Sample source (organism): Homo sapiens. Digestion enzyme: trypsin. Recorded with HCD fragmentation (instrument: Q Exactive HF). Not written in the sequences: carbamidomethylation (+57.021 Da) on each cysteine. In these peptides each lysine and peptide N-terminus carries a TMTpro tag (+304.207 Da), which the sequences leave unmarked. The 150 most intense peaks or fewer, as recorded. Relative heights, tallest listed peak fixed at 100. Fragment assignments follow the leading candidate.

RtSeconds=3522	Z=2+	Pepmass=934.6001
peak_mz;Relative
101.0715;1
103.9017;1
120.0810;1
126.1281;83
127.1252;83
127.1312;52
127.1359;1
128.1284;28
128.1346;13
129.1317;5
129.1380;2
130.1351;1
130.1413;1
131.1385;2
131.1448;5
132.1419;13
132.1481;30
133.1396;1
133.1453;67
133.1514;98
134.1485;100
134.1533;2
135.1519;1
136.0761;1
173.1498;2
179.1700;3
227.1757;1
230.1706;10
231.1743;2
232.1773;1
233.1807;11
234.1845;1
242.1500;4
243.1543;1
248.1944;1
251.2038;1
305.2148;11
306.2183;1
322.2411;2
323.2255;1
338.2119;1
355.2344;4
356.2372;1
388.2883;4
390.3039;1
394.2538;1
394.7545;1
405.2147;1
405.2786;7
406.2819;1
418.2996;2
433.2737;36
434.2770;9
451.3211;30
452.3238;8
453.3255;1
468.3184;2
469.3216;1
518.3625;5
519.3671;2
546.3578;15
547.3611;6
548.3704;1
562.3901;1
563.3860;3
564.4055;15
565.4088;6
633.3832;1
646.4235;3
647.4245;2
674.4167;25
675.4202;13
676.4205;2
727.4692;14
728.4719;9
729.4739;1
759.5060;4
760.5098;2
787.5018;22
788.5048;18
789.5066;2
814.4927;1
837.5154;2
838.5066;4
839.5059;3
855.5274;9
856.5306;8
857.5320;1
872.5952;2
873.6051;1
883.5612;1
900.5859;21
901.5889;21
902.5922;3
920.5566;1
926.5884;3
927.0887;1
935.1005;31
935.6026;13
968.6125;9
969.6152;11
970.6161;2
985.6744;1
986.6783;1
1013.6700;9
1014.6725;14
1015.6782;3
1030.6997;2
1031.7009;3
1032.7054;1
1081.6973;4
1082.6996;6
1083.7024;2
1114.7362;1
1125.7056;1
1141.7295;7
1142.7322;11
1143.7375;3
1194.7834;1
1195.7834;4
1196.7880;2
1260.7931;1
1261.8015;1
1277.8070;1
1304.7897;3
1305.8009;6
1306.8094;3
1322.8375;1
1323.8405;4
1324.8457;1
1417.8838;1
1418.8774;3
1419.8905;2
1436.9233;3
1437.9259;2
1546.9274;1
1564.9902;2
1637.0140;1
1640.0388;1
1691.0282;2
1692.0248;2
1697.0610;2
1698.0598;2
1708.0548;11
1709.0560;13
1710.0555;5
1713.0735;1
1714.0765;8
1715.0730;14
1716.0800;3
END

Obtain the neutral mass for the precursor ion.
The expression (m/z − 1.00728) × 2 evaluates to 1867.186 Da.

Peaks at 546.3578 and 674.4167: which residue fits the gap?
The gap equals 128.0589 and corresponds to glutamine (Q), which has a residue mass of 128.0586.

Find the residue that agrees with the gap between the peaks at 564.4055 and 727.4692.
Peak-to-peak difference 163.0637; matches tyrosine (Y), residue mass 163.0633.

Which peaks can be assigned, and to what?
451.3211 y1; 564.4055 y2; 727.4692 y3; 855.5274 y4; 968.6125 y5; 1081.6973 y6; 1194.7834 y7; 1322.8375 y8; 433.2737 b1; 546.3578 b2; 674.4167 b3; 787.5018 b4; 900.5859 b5; 1013.6700 b6; 1141.7295 b7; 1304.7897 b8; 1417.8838 b9; 837.5154 y4-H2O; 838.5066 y4-NH3; 883.5612 b5-NH3; 405.2786 a1; 518.3625 a2; 646.4235 a3; 759.5060 a4; 872.5952 a5; 985.6744 a6; 227.1757 int. LL; 242.1500 int. IQ; 355.2344 int. IQL; 405.2147 int. LQY; 468.3184 int. IQLL; 101.0715 imm. Q; 136.0761 imm. Y; 305.2148 whole tag; 126.1281 reporter ion; 127.1252 reporter ion; 127.1312 reporter ion; 127.1359 reporter ion; 128.1284 reporter ion; 128.1346 reporter ion; 129.1317 reporter ion; 129.1380 reporter ion; 130.1351 reporter ion; 130.1413 reporter ion; 131.1385 reporter ion; 131.1448 reporter ion; 132.1419 reporter ion; 132.1481 reporter ion; 133.1396 reporter ion; 133.1453 reporter ion; 133.1514 reporter ion; 134.1485 reporter ion; 134.1533 reporter ion; 135.1519 reporter ion; 243.1543 int. IQ isotope; 306.2183 whole tag isotope; 356.2372 int. IQL isotope; 406.2819 a1 isotope; 434.2770 b1 isotope; 452.3238 y1 isotope; 453.3255 y1 2nd isotope; 519.3671 a2 isotope; 547.3611 b2 isotope; 565.4088 y2 isotope; 647.4245 a3 isotope; 675.4202 b3 isotope; 676.4205 b3 2nd isotope; 728.4719 y3 isotope; 729.4739 y3 2nd isotope; 760.5098 a4 isotope; 788.5048 b4 isotope; 789.5066 b4 2nd isotope; 839.5059 y4-NH3 isotope; 856.5306 y4 isotope; 857.5320 y4 2nd isotope; 873.6051 a5 isotope; 901.5889 b5 isotope; 902.5922 b5 2nd isotope; 986.6783 a6 isotope

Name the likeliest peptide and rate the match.
QIQLLLQYLK
Reliability: high

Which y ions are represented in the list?
y1, y2, y3, y4, y5, y6, y7 and y8.

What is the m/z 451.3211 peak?
m/z 451.3211 is assigned as y1, that is, the last residue (K), charge 1+.

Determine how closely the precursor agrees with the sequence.
The deviation from the calculated m/z of 934.5969 is +3.4 ppm.